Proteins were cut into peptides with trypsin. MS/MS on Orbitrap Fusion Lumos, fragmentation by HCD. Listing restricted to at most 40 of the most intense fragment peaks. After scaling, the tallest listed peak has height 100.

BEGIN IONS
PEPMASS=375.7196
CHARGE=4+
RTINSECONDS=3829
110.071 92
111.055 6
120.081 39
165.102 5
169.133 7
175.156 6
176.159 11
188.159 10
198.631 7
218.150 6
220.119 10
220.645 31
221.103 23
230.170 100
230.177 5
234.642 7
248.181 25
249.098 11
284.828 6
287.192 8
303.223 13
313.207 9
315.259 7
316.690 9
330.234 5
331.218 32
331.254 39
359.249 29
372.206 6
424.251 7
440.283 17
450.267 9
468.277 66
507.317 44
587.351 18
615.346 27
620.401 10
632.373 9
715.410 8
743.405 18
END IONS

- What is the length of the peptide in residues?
  The peptide is 8 residues long.

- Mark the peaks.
  507.317 y2 +MK(tmt)
620.401 y3 +L
331.218 b1 +(tmt)-T
468.277 b2 +H
234.642 b2++
615.346 b3 +F
743.405 b4 +Q
372.206 b4++
359.249 y1-NH3
450.267 b2-H2O
303.223 a1
440.283 a2
587.351 a3
715.410 a4
110.071 imm. H
120.081 imm. F
230.170 intact tag

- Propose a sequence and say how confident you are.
  (tmt)-THFQHLMK(tmt)
Chance of being right: 0.99
Alternatives: none

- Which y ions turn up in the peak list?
  y2 and y3.

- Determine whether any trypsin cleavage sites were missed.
  No site was missed.